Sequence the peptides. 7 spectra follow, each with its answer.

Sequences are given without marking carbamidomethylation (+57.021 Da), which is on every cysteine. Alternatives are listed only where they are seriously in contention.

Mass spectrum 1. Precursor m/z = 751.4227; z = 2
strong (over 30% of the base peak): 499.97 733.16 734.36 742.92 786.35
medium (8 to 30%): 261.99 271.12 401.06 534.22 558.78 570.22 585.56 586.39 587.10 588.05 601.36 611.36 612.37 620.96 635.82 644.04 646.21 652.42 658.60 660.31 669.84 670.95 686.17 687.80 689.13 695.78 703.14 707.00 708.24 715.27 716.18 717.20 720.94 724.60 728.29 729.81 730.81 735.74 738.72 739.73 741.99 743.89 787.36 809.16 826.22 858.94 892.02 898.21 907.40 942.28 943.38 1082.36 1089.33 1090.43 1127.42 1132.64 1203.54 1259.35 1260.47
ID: IGAGNFGVANLLLDK (secure, 99%)
Intensity explained: 18%; Precursor neutral mass: 1500.831 Da
Assigned peaks: 261.99 y_2 +DK, 601.36 y_5 +LLL, 715.27 y_6 +N, 786.35 y_7 +A, 942.28 y_9 +GV, 1089.33 y_10 +F, 1203.54 y_11 +N, 1260.47 y_12 +G, 716.18 b_8, 1127.42 b_12, 271.12 a_4, 717.20 b_8 isotope

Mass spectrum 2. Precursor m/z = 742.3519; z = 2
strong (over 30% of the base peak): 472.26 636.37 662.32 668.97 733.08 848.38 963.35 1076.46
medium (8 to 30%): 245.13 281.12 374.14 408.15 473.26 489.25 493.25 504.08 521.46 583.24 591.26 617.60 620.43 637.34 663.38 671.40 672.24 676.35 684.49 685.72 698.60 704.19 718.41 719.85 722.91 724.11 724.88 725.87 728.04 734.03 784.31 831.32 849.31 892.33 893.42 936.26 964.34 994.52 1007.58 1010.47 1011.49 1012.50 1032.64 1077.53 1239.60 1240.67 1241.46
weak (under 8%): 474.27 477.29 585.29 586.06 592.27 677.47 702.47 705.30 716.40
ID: FPYLDWANQSSR (secure, 99%)
Intensity explained: 58%; Precursor neutral mass: 1482.689 Da
Assigned peaks: 477.29 y_4, 591.26 y_5 +N, 662.32 y_6 +A, 848.38 y_7 +W, 963.35 y_8 +D, 1076.46 y_9 +L, 1239.60 y_10 +Y, 620.43 y_10++, 668.97 y_11++ +P, 245.13 b_2 +FP, 408.15 b_3 +Y, 636.37 b_5 +LD, 893.42 b_7 +WA, 1007.58 b_8 +N, 831.32 y_7-NH3, 493.25 a_4, 733.08 precursor-H2O++, 592.27 y_5 isotope, 637.34 b_5 isotope, 663.38 y_6 isotope, 849.31 y_7 isotope, 964.34 y_8 isotope, 1077.53 y_9 isotope, 1240.67 y_10 isotope

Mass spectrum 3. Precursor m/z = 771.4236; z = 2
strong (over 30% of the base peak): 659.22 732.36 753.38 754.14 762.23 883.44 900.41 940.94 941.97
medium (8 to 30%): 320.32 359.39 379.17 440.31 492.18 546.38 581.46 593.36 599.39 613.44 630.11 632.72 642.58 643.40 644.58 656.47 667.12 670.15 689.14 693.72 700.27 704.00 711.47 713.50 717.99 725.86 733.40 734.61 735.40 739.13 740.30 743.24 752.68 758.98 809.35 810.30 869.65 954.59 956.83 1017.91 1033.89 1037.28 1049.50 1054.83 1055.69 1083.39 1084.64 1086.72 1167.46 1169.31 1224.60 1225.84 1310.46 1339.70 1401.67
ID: MWVELIQPVAVEK (probable, 85%); else anything else (outside chance, 15%)
Intensity explained: 21%; Precursor neutral mass: 1540.833 Da
Assigned peaks: 883.44 y_8, 1224.60 y_11 +VEL, 659.22 b_5, 900.41 b_7 +IQ, 1167.46 b_10 +PVA, 753.38 y_7-NH3, 762.23 precursor-H2O++

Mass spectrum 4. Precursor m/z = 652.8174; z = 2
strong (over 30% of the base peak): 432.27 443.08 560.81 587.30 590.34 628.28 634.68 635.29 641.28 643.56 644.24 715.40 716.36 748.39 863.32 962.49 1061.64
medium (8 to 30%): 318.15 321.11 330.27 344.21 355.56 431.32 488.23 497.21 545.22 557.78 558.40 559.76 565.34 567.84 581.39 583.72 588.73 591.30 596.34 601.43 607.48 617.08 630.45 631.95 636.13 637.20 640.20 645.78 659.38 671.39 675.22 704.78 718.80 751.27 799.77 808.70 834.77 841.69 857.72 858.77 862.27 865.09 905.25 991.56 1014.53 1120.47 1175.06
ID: LAEEFGPEWAR (secure, 99%)
Intensity explained: 28%; Precursor neutral mass: 1303.620 Da
Assigned peaks: 432.27 y_3 +WAR, 715.40 y_6 +GPE, 862.27 y_7 +F, 991.56 y_8 +E, 1120.47 y_9 +E, 560.81 y_9++, 596.34 y_10++ +A, 443.08 b_4, 590.34 b_5 +F, 643.56 precursor-H2O++, 591.30 b_5 isotope, 716.36 y_6 isotope

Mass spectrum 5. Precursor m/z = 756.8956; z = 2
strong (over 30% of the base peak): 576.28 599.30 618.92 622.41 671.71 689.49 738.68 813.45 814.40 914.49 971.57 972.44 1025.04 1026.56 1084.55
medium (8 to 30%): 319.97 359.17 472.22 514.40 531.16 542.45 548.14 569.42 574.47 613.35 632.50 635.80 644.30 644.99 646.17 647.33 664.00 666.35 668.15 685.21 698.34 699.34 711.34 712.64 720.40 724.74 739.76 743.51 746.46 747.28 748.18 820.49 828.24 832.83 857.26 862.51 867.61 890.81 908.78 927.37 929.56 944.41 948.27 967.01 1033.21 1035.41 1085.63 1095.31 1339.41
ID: EGEILGGCQPIALR (secure, 99%)
Intensity explained: 24%; Precursor neutral mass: 1511.777 Da
Assigned peaks: 359.17 y_3 +ALR, 472.22 y_4 +I, 569.42 y_5 +P, 914.49 y_8 +GCQ, 971.57 y_9 +G, 1084.55 y_10 +L, 664.00 y_12++ +EI, 599.30 b_6, 944.41 b_9 +GCQ, 927.37 b_9-NH3, 972.44 y_9 isotope, 1085.63 y_10 isotope

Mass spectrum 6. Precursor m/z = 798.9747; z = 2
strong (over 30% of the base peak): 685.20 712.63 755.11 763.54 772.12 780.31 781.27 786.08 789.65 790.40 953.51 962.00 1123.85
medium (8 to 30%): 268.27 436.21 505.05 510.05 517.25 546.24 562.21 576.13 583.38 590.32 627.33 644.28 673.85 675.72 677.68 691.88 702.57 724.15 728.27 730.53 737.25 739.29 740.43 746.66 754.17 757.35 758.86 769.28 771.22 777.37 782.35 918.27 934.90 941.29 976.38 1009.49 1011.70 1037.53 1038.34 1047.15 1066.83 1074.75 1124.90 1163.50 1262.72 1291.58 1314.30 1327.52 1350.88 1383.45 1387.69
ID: VM[Oxidation]NLGLPVILIDGVK (probable, 90%)
Intensity explained: 19%; Precursor neutral mass: 1595.935 Da
Assigned peaks: 757.35 y_7, 1123.85 y_11, 1350.88 y_13 +NL, 627.33 b_6-NH3 or y_6-NH3, 644.28 b_6 or y_6, 740.43 y_7-NH3 or y_14-H2O++, 953.51 y_9 or b_9, 1066.83 y_10 or b_10, 789.65 precursor-H2O++, 1124.90 y_11 isotope

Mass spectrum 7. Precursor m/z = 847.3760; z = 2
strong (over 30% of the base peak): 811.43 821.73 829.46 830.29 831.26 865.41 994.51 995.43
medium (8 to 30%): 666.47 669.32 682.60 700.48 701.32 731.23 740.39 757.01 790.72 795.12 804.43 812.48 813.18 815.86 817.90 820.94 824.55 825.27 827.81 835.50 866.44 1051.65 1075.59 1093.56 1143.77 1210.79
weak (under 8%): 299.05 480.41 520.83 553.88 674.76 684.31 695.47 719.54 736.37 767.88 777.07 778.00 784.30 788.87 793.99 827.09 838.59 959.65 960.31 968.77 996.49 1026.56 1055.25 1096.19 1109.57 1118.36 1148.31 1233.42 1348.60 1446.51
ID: EESPSAVEPVQTEEY (probable, 90%)
Intensity explained: 47%; Precursor neutral mass: 1692.737 Da
Assigned peaks: 669.32 y_5, 865.41 y_7 +PV, 994.51 y_8 +E, 1093.56 y_9 +V, 1348.60 y_12 +PSA, 700.48 b_7, 829.46 b_8 +E, 1075.59 y_9-H2O, 811.43 b_8-H2O, 838.59 precursor-H2O++, 701.32 b_7 isotope, 812.48 b_8-H2O isotope, 830.29 b_8 isotope, 866.44 y_7 isotope, 995.43 y_8 isotope

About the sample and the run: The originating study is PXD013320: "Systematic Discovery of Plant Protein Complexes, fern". The sample was obtained from Ceratopteris richardii. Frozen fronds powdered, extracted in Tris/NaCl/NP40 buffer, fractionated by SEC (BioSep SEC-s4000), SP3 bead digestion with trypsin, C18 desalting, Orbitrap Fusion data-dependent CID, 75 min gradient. Enzyme used for proteolysis: trypsin. Acquired on Orbitrap Fusion. MS2 resolution: low (0.5 m/z tolerance).